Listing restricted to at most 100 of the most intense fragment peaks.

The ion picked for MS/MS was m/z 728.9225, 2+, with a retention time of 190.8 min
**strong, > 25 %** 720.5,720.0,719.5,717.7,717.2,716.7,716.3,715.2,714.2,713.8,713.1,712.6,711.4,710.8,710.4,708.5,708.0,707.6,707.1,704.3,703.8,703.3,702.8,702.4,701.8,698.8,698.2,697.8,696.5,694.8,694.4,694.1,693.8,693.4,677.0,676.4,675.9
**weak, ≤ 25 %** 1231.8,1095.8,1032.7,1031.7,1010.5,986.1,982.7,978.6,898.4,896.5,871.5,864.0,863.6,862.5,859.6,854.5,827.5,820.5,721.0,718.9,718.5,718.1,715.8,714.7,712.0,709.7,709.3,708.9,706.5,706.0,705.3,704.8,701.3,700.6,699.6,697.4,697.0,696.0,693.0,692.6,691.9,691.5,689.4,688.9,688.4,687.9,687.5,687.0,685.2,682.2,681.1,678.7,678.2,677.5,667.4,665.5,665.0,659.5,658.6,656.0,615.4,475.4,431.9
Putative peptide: KPSIGDAVTILQSK
Reliability: 90%
Modified residues: none; Formula: C64H113N17O21; Calculated mass: 1455.8297 Da; Explained intensity: 6%; Cleavages seen: 5 of 13; Stretches of unproven order: S3-I4, G5-D6, A7-I10, L11-K14
Fragment matches: y4 (475.4) | y8 (859.6) | y10 (1031.7) | y12 (1231.8) | y13^2 (665.0) | b10 (982.7) | precursor-H2O^2 (720.0) | y10 isotope (1032.7)

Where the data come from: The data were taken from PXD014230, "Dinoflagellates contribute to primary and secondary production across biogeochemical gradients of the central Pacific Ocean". For digestion, trypsin was used. Mass spectrometer used: Orbitrap Fusion. Expect fragment mass errors of up to 0.5 m/z.